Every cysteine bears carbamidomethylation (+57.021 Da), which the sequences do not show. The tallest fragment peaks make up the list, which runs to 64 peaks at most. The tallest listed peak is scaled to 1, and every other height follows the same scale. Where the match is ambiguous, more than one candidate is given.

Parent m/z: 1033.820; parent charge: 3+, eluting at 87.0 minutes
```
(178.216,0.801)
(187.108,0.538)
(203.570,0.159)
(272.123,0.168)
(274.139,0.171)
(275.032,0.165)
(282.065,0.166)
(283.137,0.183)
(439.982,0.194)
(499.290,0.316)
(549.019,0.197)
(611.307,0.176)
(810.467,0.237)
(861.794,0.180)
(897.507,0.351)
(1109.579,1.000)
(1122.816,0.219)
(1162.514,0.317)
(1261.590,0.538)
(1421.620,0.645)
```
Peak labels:
* 187.108 = y2
* 274.139 = y3
* 499.290 = y5
* 810.467 = y8
* 897.507 = y9
* 1109.579 = y11
* 1162.514 = b10
* 1261.590 = b11
* 1421.620 = b12
* 611.307 = internal PDSPTI
Likeliest peptide: AFQYVETHGEVCPANWTPDSPTIKPSPA
Confidence: fairly confident, 90%
Modifications: only the fixed ones
Molecular formula: C139H203N35O44S
Share of listed intensity explained: 64%
Bond coverage: 9 of 27
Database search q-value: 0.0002
Taxon: Homo sapiens
Specificity: one end was not made by the enzyme

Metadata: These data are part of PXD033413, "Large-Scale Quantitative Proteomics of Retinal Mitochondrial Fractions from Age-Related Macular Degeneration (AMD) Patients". Source species: Homo sapiens. Experimental condition: material: retinal pigment epithelium, organelle-enriched fraction; clinical group: no AMD (Minnesota Grading System stage 1). Digestion protease: trypsin. Run on Orbitrap Fusion Lumos.